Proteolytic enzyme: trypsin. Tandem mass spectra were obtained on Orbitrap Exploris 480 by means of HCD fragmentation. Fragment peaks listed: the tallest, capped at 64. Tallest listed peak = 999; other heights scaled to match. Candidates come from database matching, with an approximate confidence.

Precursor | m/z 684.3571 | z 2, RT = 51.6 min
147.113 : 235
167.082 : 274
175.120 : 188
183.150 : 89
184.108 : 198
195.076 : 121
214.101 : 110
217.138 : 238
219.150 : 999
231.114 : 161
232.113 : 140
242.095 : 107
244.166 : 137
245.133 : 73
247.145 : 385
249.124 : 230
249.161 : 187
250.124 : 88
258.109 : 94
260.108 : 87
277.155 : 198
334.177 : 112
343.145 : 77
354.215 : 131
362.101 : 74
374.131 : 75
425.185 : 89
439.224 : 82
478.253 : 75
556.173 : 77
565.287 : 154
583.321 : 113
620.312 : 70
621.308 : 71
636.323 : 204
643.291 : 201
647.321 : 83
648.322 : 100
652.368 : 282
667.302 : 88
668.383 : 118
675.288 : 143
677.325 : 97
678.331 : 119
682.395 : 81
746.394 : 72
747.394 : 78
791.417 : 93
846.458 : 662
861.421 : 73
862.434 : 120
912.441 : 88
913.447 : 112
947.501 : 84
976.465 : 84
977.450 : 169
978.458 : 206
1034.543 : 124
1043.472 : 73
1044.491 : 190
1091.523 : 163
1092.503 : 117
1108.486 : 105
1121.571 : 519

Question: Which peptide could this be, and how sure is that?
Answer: FVSSTPIASTTEK
Conf.: near certain

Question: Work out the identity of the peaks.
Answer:
  147.113 y1
  219.150 a2
  247.145 b2
  334.177 b3
  478.253 y4
  565.287 y5
  636.323 y6
  846.458 y8
  947.501 y9
  1034.543 y10
  1121.571 y11

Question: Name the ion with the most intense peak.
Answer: m/z 219.150 is due to a2, that is, the first 2 residues (FV), charge 1+, minus CO.

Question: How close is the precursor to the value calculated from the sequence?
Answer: The theoretical m/z is 684.3563, which gives an error of +1.2 ppm.